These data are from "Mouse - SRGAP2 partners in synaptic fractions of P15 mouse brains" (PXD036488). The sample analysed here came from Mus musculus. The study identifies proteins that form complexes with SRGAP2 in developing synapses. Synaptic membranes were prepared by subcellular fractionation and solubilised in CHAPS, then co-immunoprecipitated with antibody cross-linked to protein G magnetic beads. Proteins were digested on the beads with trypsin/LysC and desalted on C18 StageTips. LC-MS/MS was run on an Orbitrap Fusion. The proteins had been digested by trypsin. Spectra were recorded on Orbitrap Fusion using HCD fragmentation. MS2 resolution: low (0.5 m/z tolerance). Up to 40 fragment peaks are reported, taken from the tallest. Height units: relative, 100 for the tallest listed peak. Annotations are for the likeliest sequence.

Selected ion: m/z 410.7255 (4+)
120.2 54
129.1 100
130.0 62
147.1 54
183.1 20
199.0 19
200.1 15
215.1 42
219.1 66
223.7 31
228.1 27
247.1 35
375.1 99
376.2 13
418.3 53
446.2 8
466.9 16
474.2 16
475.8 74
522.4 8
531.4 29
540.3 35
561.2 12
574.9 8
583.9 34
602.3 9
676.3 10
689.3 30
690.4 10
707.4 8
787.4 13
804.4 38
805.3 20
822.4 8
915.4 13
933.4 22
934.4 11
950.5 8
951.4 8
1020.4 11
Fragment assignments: y1 +K 147.1, y7++ 418.3, y8 +D 950.5, y8++ 475.8, y9++ +E 540.3, y10++ +S 583.9, b2 +FV 247.1, b3 +Q 375.1, b4 +V 474.2, b5 +S 561.2, y1-H2O 129.1, y9-H2O++ 531.4, y10-H2O++ 574.9, b7-H2O 787.4, a2 219.1, a4 446.2, y8-H2O++ or b9-NH3++ 466.9, imm F 120.2, b3 M+1 376.2
Leading candidate: FVQVSEDSGRLFKK
Probability: 99%
Precursor mass error: -0.0 ppm | Share of listed intensity explained: 63% | Bonds covered: 7 of 13 | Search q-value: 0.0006 | Protein's organism: Mus musculus | Neutral mass: 1638.873 Da